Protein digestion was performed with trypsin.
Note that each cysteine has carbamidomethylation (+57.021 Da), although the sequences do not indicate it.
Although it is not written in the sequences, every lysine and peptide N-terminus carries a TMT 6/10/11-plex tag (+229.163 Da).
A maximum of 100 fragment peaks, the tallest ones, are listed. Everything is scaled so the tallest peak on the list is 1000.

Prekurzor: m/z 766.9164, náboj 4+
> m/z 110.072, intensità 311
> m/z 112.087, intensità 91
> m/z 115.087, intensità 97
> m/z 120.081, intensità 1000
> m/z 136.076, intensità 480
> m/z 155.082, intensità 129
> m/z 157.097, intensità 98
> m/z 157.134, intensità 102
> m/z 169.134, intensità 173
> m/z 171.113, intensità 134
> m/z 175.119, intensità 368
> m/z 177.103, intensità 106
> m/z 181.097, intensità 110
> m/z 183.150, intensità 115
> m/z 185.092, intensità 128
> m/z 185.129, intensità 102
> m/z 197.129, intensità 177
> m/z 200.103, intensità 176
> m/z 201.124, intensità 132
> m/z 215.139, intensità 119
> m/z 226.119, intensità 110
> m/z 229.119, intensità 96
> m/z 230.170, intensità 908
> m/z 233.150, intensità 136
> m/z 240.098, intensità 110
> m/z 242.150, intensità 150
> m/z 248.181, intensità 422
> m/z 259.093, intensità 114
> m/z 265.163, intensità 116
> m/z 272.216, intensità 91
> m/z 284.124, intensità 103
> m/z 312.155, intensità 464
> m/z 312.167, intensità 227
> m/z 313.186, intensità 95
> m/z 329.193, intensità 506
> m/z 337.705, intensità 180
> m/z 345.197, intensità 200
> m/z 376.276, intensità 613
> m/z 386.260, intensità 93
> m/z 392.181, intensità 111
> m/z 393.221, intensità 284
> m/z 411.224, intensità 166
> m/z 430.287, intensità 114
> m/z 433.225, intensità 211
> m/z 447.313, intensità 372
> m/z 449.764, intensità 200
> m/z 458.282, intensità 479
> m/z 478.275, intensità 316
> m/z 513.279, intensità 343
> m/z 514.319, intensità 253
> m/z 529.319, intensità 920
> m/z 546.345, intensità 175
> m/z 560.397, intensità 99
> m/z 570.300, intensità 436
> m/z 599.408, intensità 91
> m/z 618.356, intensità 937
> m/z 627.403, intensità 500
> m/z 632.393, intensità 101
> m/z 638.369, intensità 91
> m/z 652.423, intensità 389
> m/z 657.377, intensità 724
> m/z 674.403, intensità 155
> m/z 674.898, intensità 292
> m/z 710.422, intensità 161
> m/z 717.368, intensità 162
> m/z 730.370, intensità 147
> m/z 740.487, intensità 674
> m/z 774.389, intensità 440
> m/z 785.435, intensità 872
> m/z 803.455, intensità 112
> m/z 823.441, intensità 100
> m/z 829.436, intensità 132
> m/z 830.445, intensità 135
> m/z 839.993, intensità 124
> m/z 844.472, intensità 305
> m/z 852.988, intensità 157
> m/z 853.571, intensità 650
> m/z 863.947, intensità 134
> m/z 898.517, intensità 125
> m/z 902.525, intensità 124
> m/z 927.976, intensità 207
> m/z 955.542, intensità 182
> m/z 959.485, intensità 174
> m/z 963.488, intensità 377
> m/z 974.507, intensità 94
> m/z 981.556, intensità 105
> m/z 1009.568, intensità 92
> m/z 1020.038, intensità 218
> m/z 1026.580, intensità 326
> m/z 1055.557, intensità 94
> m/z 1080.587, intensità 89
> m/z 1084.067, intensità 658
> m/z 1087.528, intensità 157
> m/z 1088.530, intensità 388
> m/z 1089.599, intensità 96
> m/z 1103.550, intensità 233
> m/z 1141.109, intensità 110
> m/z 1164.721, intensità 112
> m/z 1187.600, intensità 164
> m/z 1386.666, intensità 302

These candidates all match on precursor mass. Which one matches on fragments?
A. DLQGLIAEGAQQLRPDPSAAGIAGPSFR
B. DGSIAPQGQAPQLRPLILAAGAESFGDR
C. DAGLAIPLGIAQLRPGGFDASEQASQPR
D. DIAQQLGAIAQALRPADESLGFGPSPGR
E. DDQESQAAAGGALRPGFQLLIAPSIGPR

D, sequence DIAQQLGAIAQALRPADESLGFGPSPGR.

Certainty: 0.99
Assigned peaks: imm. R-NH3 (112.087); imm. F (120.081); internal-GP (155.082); internal-PS-CO (157.097); internal-IA-CO (157.134); internal-LG (171.113); y1 (175.119); internal-PS (185.092); internal-IA (185.129); y4-NH3++ (200.103); internal-SL (201.124); cleaved tag (230.170); internal-QL (242.150); internal-PAD (284.124); y3-NH3 (312.167); internal-IAQ (313.186); y3 (329.193); b1 (345.197); a2 (430.287); b2 (458.282); y5 (513.279); b3 (529.319); y6 (570.300); b4 (657.377); y7 (717.368); y8 (774.389); b5 (785.435); b14++ (839.993); y17++ (863.947); b6 (898.517); y18++ (927.976); b7 (955.542); y19++ (963.488); y10 (974.507); b17++ (981.556); y20++ (1020.038); b8 (1026.580); y21++ (1055.557); b19-H2O++ (1080.587); y22++ (1084.067); b19++ (1089.599); y11 (1103.550); y14 (1386.666)